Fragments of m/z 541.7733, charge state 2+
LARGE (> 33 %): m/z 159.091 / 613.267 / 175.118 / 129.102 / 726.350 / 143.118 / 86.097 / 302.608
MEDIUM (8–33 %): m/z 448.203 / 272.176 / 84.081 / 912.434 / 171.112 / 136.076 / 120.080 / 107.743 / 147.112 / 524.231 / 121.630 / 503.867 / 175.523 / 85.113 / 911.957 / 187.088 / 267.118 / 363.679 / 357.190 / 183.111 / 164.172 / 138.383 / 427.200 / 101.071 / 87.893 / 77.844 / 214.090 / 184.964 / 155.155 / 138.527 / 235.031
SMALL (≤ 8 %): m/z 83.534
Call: AVWLGEHDR
Conf.: high, 99%
Calculated monoisotopic mass: 1081.5305 Da; Precursor error: +1.4 ppm; Explained intensity: 54%; Protein match: Coronin (ASPBRDRAFT_665186, A0A1L9UYF9); Precursor neutral mass: 1081.532 Da; Residues the ladder does not order: A1-V2, G5-E6, H7-D8
Peak annotations:
immonium W	159.09
y5	613.27
y1	175.12
y6	726.35
a2	143.12
immonium L/I	86.10
y7-NH3++	448.20
y7	912.43
b2	171.11
y6++	363.68
b3	357.19
y3	427.20

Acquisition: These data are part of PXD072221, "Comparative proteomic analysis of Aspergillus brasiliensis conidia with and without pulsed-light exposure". The sample was obtained from Aspergillus brasiliensis CBS 101740. The sample was digested using trypsin. Which instrument? Q Exactive HF.